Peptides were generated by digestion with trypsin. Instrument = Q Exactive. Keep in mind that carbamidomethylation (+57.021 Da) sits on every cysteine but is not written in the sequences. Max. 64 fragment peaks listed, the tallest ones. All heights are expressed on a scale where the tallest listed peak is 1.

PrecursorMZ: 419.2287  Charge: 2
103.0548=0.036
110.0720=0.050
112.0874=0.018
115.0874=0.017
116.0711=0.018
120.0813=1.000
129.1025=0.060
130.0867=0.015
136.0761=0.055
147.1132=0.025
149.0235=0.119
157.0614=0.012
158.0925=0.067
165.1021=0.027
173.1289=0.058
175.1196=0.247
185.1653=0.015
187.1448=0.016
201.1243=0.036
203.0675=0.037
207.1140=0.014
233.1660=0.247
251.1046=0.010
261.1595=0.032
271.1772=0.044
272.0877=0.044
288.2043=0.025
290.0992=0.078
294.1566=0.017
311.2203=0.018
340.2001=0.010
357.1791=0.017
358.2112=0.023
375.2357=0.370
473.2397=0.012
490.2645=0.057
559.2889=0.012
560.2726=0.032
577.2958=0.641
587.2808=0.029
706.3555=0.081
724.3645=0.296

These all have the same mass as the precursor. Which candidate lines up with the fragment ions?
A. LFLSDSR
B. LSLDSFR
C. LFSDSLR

Choice C, LFSDSLR.

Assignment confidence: 99%
What each peak is:
112.0874  imm(R-NH3)
120.0813  imm(F)
158.0925  y1-NH3
173.1289  SL-CO internal
175.1196  y1
201.1243  SL internal
203.0675  SD internal
233.1660  a2
261.1595  b2
271.1772  y2-NH3
272.0877  SDS-H2O internal
288.2043  y2
290.0992  SDS internal
358.2112  y3-NH3
375.2357  y3
473.2397  y4-NH3
490.2645  y4
559.2889  y5-H2O
560.2726  y5-NH3
577.2958  y5
706.3555  y6-H2O
724.3645  y6